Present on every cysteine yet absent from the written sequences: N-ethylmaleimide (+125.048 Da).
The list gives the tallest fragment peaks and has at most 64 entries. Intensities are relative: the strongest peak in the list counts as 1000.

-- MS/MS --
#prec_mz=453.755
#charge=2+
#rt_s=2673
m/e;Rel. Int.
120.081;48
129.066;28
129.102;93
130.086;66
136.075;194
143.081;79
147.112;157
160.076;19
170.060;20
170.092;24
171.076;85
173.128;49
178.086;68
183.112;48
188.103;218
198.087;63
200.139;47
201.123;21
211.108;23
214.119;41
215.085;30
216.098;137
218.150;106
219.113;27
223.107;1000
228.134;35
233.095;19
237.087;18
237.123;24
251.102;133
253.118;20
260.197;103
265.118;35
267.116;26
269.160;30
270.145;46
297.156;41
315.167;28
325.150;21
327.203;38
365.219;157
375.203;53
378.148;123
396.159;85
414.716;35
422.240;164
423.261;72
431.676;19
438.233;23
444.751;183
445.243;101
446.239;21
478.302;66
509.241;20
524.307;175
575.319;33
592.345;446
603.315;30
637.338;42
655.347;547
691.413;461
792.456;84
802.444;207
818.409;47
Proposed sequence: NTVNIFAK
Est. probability: 99%
PTMs: none; Chemical formula: C41H67N11O12; Matched intensity: 41%; Cleavages seen: 7 of 7; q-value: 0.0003; Order not fixed by the main ion series: none
Matched peaks: 120.08 is imm. F, 129.10 is y1-H2O, 130.09 is y1-NH3, 147.11 is y1, 188.10 is a2, 198.09 is b2-H2O, 200.14 is y2-H2O, 201.12 is y2-NH3, 216.10 is b2, 218.15 is y2, 297.16 is b3-H2O, 315.17 is b3, 327.20 is VNI internal, 365.22 is y3, 375.20 is NIF internal, 444.75 is precursor-H2O 2+, 445.24 is precursor-NH3 2+, 446.24 is NIFA internal, 478.30 is y4, 575.32 is y5-NH3, 592.35 is y5, 691.41 is y6, 792.46 is y7

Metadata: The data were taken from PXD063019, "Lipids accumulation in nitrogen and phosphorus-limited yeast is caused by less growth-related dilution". Organisms in this study: Yarrowia lipolytica and Rhodotorula toruloides. The sample: strain: IFO0880; material: cells; method: label-free data-dependent acquisition, Orbitrap Fusion Lumos. The sample was digested using trypsin. Fragmentation was done with HCD.